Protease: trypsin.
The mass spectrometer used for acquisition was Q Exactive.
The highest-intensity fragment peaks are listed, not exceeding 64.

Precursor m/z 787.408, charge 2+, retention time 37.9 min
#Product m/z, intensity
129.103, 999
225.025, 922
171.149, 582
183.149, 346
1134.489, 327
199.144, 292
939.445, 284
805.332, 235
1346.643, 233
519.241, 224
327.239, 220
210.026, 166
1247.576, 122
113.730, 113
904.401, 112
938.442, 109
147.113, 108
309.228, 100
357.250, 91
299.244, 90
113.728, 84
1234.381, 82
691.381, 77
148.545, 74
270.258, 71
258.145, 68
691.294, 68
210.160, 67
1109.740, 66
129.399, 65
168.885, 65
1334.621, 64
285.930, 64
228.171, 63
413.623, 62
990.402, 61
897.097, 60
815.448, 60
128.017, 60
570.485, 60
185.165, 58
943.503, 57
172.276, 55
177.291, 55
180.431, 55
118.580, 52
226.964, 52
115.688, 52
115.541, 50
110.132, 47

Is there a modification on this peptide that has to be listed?
No, there is none to report.

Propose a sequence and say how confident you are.
KVVITEVNGDAGDEK
Match confidence: very high

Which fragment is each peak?
147.113  y1
519.241  y5
691.294  y7
805.332  y8
904.401  y9
1134.489  y11
1247.576  y12
1346.643  y13
228.171  b2
327.239  b3
129.103  y1-18
258.145  y2-18
210.160  b2-18
309.228  b3-18
299.244  a3

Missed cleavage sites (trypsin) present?
Yes, 1; the enzyme did not cut after K1.

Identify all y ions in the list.
y1, y5, y7, y8, y9, y11, y12 and y13.

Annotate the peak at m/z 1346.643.
At m/z 1346.643 the ion is y13, which denotes the last 13 residues (VITEVNGDAGDEK), charge 1+.

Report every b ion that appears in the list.
b2 and b3.